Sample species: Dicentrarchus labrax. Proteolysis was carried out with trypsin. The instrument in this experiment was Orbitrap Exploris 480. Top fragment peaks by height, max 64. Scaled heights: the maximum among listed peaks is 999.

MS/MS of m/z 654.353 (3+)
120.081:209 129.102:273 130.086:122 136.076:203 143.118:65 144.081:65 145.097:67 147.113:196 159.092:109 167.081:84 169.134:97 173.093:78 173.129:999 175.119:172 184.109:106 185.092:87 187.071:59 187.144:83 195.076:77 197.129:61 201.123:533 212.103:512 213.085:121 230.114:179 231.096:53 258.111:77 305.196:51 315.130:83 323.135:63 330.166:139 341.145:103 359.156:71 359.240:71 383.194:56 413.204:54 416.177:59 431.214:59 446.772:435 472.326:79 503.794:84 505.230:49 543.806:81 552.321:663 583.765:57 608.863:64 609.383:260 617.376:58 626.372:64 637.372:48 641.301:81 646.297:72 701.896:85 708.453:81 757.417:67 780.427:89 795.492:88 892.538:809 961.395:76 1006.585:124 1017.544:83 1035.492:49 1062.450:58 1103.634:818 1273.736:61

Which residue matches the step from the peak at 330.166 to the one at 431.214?
Subtraction gives 101.048, which matches the residue mass of threonine (T) (101.048).

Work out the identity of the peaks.
internal PS-H2O: 167.08
a2: 173.13
y1: 175.12
internal PN-CO: 184.11
internal PS: 185.09
internal EG: 187.07
b2: 201.12
internal PN: 212.10
internal ET-H2O: 213.09
internal TQ: 230.11
internal ET: 231.10
internal QE: 258.11
y5^2+: 305.20
internal QEG: 315.13
b3: 330.17
internal ETQ-H2O: 341.15
internal ETQ: 359.16
y3: 359.24
b4-H2O: 413.20
internal TQEG: 416.18
b4: 431.21
y8^2+: 446.77
y4: 472.33
y9^2+: 503.79
y10-NH3^2+: 543.81
y10^2+: 552.32
y11^2+: 608.86
y5: 609.38
y12^2+: 637.37
y13^2+: 701.90
y6: 708.45
y14-NH3^2+: 757.42
y8: 892.54
y9: 1006.59
y10: 1103.63
y12: 1273.74

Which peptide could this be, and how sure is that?
SLETQEGLPNPSVHLALR - firm